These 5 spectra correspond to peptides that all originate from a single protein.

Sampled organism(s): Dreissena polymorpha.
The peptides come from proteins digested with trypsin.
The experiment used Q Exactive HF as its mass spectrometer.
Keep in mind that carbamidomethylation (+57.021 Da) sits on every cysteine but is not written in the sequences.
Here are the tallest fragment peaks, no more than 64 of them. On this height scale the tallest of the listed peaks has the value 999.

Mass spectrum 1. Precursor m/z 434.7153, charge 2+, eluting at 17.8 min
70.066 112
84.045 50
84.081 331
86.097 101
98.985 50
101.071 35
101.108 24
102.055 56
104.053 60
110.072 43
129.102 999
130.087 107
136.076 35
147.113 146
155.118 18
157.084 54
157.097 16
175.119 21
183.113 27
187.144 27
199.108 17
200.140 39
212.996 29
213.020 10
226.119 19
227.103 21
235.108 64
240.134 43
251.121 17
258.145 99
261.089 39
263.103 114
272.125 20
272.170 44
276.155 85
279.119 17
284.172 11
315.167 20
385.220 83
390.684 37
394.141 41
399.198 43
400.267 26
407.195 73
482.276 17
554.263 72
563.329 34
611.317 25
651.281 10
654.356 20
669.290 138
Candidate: AKDFMEK
Confidence in the match: near certain, 99%
Fragment assignments:
70.066 112 ?
84.045 50 E-H2O immonium
84.081 331 K-NH3 immonium
86.097 101 ?
98.985 50 ?
101.071 35 ?
101.108 24 K immonium
102.055 56 E immonium
104.053 60 M immonium
110.072 43 ?
129.102 999 y1-H2O
130.087 107 y1-NH3
136.076 35 ?
147.113 146 y1
155.118 18 ?
157.084 54 ?
157.097 16 ?
175.119 21 ?
183.113 27 b2-NH3
187.144 27 ?
199.108 17 ?
200.140 39 b2
212.996 29 ?
213.020 10 ?
226.119 19 ?
227.103 21 ?
235.108 64 ?
240.134 43 ?
251.121 17 ?
258.145 99 y2-H2O
261.089 39 ?
263.103 114 ?
272.125 20 ?
272.170 44 ?
276.155 85 y2
279.119 17 ?
284.172 11 ?
315.167 20 b3
385.220 83 ?
390.684 37 y6-NH3++
394.141 41 DFM internal
399.198 43 y6++
400.267 26 ?
407.195 73 y3
482.276 17 ?
554.263 72 y4
563.329 34 ?
611.317 25 ?
651.281 10 y5-H2O
654.356 20 ?
669.290 138 y5
Probably mixed in: RVEPEQYKPR, 3+, precursor 434.57. Ions: y1 175.119, y2 272.170, b3 385.220, y3 400.267, y4 563.329, b5 611.317

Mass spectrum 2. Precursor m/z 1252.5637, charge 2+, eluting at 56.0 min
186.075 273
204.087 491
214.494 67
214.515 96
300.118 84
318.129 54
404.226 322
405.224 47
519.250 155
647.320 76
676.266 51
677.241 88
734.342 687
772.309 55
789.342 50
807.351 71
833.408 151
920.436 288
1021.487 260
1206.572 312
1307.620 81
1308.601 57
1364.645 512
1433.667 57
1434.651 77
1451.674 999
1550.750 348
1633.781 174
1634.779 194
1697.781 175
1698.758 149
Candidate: STEFDNLM[+15.9949]VSGTGQTSVSQDQTR
Confidence in the match: near certain, 99%
Fragment assignments:
186.075 273 ?
204.087 491 ?
214.494 67 ?
214.515 96 ?
300.118 84 b3-H2O
318.129 54 b3
404.226 322 y3
405.224 47 ?
519.250 155 y4
647.320 76 y5
676.266 51 b6-H2O
677.241 88 b6-NH3
734.342 687 y6
772.309 55 ?
789.342 50 b7-H2O
807.351 71 b7
833.408 151 y7
920.436 288 y8
1021.487 260 y9
1206.572 312 y11
1307.620 81 y12
1308.601 57 ?
1364.645 512 y13
1433.667 57 y14-H2O
1434.651 77 y14-NH3
1451.674 999 y14
1550.750 348 y15
1633.781 174 y16-CH4SO
1634.779 194 y16-CH4SO isotope
1697.781 175 y16
1698.758 149 ?

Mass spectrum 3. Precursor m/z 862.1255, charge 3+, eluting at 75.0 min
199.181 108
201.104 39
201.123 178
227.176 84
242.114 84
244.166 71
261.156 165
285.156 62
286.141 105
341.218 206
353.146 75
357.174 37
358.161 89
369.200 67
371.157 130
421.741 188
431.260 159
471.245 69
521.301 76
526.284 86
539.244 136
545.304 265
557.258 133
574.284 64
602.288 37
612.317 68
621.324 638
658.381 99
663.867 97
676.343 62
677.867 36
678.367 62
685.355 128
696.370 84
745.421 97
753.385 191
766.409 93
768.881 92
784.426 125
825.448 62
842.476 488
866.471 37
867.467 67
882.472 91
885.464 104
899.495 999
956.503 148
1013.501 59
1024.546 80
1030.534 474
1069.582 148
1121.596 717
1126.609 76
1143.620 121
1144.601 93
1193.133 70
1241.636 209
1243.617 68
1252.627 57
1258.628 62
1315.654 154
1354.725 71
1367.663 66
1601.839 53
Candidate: TVPGSESVKVTAIGDLMGPSINGLNK
Confidence in the match: near certain, 99%
Fragment assignments:
199.181 108 ?
201.104 39 ?
201.123 178 b2
227.176 84 ?
242.114 84 PGS internal
244.166 71 ?
261.156 165 y2
285.156 62 ING internal
286.141 105 IGD internal
341.218 206 ?
353.146 75 ?
357.174 37 AIGD internal
358.161 89 ?
369.200 67 ?
371.157 130 PGSE internal
421.741 188 y8++
431.260 159 y4
471.245 69 ?
521.301 76 ?
526.284 86 ?
539.244 136 ?
545.304 265 y5
557.258 133 PGSESV internal
574.284 64 ?
602.288 37 ?
612.317 68 ?
621.324 638 ?
658.381 99 y6
663.867 97 b14++
676.343 62 ?
677.867 36 ?
678.367 62 ?
685.355 128 ?
696.370 84 ?
745.421 97 y7
753.385 191 ?
766.409 93 ?
768.881 92 ?
784.426 125 ?
825.448 62 y8-NH3
842.476 488 y8
866.471 37 ?
867.467 67 b9-H2O
882.472 91 y9-NH3
885.464 104 b9
899.495 999 y9
956.503 148 ?
1013.501 59 y10-NH3
1024.546 80 ?
1030.534 474 y10
1069.582 148 ?
1121.596 717 ?
1126.609 76 ?
1143.620 121 y11
1144.601 93 ?
1193.133 70 ?
1241.636 209 y12-NH3
1243.617 68 ?
1252.627 57 ?
1258.628 62 ?
1315.654 154 y13
1354.725 71 ?
1367.663 66 ?
1601.839 53 ?

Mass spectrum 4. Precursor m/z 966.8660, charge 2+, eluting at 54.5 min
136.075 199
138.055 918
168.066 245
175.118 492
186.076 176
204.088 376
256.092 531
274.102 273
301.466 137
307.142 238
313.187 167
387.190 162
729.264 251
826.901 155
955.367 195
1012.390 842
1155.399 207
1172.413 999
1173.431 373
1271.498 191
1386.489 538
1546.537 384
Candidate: GSEICDVCGPECDFCK
Confidence in the match: near certain, 99%
Fragment assignments:
136.075 199 ?
138.055 918 ?
168.066 245 ?
175.118 492 ?
186.076 176 ?
204.088 376 ?
256.092 531 b3-H2O
274.102 273 b3
301.466 137 ?
307.142 238 y2
313.187 167 ?
387.190 162 b4
729.264 251 y5
826.901 155 ?
955.367 195 y7
1012.390 842 y8
1155.399 207 y9-NH3
1172.413 999 y9
1173.431 373 ?
1271.498 191 y10
1386.489 538 y11
1546.537 384 y12

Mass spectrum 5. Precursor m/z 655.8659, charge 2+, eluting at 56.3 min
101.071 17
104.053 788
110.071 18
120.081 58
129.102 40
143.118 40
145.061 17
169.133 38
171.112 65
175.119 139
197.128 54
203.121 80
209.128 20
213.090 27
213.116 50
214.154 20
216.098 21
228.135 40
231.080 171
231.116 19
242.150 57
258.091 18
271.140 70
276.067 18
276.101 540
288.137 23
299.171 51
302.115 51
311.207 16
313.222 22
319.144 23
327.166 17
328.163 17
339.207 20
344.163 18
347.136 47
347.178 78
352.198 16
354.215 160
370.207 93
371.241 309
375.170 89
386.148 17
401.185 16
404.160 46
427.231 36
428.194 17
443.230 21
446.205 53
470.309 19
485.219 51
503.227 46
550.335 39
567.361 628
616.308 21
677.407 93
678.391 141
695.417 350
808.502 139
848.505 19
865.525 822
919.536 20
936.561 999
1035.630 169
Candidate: SGMVAGIQPVPVR
Confidence in the match: near certain, 99%
Fragment assignments:
101.071 17 Q immonium
104.053 788 M immonium
110.071 18 ?
120.081 58 ?
129.102 40 ?
143.118 40 VA-CO internal
145.061 17 b2
169.133 38 PV-CO internal
171.112 65 VA internal
175.119 139 y1
197.128 54 PV internal
203.121 80 MV-CO internal
209.128 20 ?
213.090 27 ?
213.116 50 ?
214.154 20 IQ-CO internal
216.098 21 ?
228.135 40 VAG internal
231.080 171 ?
231.116 19 MV internal
242.150 57 IQ internal
258.091 18 b3-H2O
271.140 70 ?
276.067 18 ?
276.101 540 b3
288.137 23 GMV internal
299.171 51 GIQ internal
302.115 51 ?
311.207 16 ?
313.222 22 ?
319.144 23 ?
327.166 17 ?
328.163 17 ?
339.207 20 ?
344.163 18 ?
347.136 47 ?
347.178 78 ?
352.198 16 ?
354.215 160 y3-NH3
370.207 93 AGIQ internal
371.241 309 y3
375.170 89 b4
386.148 17 ?
401.185 16 ?
404.160 46 ?
427.231 36 ?
428.194 17 b5-H2O
443.230 21 ?
446.205 53 b5
470.309 19 y4
485.219 51 b6-H2O
503.227 46 b6
550.335 39 y5-NH3
567.361 628 y5
616.308 21 b7
677.407 93 ?
678.391 141 y6-NH3
695.417 350 y6
808.502 139 y7
848.505 19 y8-NH3
865.525 822 y8
919.536 20 y9-NH3
936.561 999 y9
1035.630 169 y10

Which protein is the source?
Uncharacterized protein (DPMN_036568, A0A9D4M9N4).

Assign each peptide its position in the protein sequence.
STEFDNLMVSGTGQTSVSQDQTR (160-182), TVPGSESVKVTAIGDLMGPSINGLNK (262-287), AKDFMEK (327-333), SGMVAGIQPVPVR (739-751), GSEICDVCGPECDFCK (773-788).

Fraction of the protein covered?
85 of 789 amino acid residues (11%).